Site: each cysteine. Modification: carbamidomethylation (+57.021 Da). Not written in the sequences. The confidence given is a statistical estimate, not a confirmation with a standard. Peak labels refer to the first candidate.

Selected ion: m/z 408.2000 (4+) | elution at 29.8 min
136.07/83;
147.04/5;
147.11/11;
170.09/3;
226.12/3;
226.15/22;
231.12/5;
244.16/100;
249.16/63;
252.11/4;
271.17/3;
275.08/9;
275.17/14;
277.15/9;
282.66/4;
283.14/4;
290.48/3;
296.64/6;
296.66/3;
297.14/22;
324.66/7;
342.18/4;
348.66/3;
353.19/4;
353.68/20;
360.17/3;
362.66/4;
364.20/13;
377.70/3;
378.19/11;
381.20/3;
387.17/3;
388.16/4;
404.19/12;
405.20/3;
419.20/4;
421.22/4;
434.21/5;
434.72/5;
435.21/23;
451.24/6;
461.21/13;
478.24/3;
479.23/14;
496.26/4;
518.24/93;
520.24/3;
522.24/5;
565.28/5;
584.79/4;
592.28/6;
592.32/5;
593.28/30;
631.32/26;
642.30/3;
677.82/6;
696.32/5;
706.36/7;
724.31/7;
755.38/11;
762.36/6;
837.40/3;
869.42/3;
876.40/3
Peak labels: none
Rank 1: not identified

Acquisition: Sample source (organism): Mus musculus. Conditions of this sample: material: neutrophils; treatment: fMLP; bait GST-Rac1-G15A; extract: GST-Rac1-G15A pull-down, high-pH reversed-phase fractions. Digest: trypsin. Which instrument and fragmentation? Orbitrap Fusion Lumos and HCD.